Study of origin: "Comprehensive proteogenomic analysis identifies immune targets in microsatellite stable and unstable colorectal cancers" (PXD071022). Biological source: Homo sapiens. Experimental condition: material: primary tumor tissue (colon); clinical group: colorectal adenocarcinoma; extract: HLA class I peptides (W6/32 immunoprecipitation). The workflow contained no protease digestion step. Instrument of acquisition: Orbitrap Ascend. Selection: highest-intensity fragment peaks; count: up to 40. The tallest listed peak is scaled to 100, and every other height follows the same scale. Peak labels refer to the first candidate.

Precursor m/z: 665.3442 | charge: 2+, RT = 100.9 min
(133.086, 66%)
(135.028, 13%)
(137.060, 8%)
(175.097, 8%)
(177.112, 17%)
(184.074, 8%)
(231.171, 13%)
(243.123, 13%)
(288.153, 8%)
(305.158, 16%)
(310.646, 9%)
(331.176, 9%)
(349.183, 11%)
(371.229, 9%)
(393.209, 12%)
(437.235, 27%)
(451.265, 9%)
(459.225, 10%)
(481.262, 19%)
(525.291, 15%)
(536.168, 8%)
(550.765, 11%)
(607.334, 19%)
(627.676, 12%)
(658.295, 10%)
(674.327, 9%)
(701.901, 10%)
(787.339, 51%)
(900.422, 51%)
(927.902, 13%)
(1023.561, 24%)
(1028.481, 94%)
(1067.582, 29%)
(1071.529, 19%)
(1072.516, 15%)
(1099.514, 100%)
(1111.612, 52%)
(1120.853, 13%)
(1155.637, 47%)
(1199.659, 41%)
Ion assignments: 231.171 [y2+] | 658.295 [b5+] | 787.339 [b6+] | 900.422 [b7+] | 1028.481 [b8+] | 1099.514 [b9+] | 1071.529 [a9+]
Proposed sequence: REWGEELQAVL (very strong)
Mods: none; Precursor error: +1.0 ppm; Cleavages seen: 5 of 10; From protein: Gem-associated protein 4 (GEMIN4, P57678); Protein positions: 325-335; Species: Homo sapiens; Residues the ladder does not order: R1-E5, V10-L11